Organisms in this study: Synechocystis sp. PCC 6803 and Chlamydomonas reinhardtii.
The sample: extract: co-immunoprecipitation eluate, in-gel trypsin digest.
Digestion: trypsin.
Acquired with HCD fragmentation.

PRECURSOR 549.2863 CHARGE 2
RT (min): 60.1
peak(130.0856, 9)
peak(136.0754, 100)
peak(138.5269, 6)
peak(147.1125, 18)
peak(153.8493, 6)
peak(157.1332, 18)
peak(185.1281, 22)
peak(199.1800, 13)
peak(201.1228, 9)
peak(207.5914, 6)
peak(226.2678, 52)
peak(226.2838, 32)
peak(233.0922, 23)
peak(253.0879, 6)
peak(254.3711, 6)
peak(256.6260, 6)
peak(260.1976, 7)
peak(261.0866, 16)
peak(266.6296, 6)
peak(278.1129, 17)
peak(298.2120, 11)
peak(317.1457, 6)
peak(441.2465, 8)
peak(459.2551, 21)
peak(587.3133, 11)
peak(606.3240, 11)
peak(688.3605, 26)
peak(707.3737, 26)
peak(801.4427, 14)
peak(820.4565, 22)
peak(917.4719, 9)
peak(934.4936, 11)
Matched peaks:
y(1) 147.1125
y(2) 260.1976
y(5) 606.3240
y(6) 707.3737
y(7) 820.4565
y(8) 934.4936
b(2) 278.1129
y(1)-NH3 130.0856
y(8)-NH3 917.4719
b(2)-NH3 261.0866
internal-TNT 317.1457
immonium Y 136.0754
Sequence: YNLTNTMIK
Confidence in the match: 99%
Modified residues: none; Calculated monoisotopic mass: 1096.5587 Da; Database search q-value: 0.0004; Order taken from the database: N5-M7